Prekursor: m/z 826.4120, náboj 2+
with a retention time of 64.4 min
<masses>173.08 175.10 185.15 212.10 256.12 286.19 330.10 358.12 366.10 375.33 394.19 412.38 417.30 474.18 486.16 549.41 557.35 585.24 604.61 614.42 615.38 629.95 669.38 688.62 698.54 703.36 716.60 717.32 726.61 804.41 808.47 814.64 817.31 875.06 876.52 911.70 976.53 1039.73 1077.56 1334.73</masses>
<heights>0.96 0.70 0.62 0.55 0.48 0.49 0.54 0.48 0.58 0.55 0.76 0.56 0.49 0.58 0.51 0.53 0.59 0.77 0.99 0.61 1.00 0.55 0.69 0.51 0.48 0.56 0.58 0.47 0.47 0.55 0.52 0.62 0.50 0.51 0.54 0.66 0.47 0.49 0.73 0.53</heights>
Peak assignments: 185.15 -> y1, 286.19 -> y2, 486.16 -> y4, 585.24 -> y5, 698.54 -> y6, 976.53 -> y8, 1334.73 -> y11, 817.31 -> parent-H2O++
Top candidate: FGIDDQDYLVSLTR[+10.0083]
Est. probability: 90%
Modified residues: a heavy SILAC label on R14; Elemental formula: C67[13C]6H112N14[15N]4O25; Precursor mass error: -2.1 ppm; Matched intensity: 18%; Bonds covered: 7 of 13; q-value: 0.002; Taxon: Homo sapiens; Observed mass: 1650.809 Da; Order taken from the database: F1-I3, D4-Q6, D7-Y8, S11-L12

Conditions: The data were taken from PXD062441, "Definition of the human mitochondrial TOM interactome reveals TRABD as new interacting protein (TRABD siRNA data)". Organism(s): Homo sapiens. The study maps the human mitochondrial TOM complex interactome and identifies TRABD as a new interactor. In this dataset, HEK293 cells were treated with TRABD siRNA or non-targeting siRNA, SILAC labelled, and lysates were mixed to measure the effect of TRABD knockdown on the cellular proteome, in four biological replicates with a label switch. Experimental condition: strain: HEK293 Flp-In T-REx; material: whole cell lysate; medium: SILAC DMEM high glucose with 10% dialyzed FBS; time: 72 h after siRNA transfection; silac mix: TRABD siRNA versus non-targeting siRNA. Proteolysis: trypsin. The mass spectrometer used was Orbitrap Ascend, with HCD as the fragmentation method. Fragment masses are of low resolution, good to about 0.5 m/z.